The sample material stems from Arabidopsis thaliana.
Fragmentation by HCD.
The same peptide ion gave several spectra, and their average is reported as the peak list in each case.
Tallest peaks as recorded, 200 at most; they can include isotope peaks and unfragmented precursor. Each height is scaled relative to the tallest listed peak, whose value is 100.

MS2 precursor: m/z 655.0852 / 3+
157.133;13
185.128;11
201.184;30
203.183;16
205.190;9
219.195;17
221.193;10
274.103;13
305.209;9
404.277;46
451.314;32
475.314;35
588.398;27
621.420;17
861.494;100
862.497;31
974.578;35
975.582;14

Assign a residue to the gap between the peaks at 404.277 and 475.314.
The residue mass of alanine (A) is 71.037, which matches the gap of 71.037.

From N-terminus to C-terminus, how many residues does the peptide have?
Peptide length = 14 residues.

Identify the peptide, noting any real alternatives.
[+304.2054]-VALTGDIIALAGLK[+304.2054]
How sure: confident, 99%
Other candidates: -

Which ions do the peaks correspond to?
* 157.13 = internal-AL-CO
* 185.13 = internal-AL
* 274.10 = internal-TGD
* 305.21 = whole tag
* 404.28 = b1
* 451.31 = y1
* 475.31 = b2
* 588.40 = b3
* 621.42 = y3
* 861.49 = b6
* 862.50 = b6+i
* 974.58 = b7
* 975.58 = b7+i

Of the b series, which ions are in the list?
b1, b2, b3, b6 and b7.

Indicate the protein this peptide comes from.
Elongation factor G, chloroplastic (CPEFG, Q9SI75), residues 455 to 468.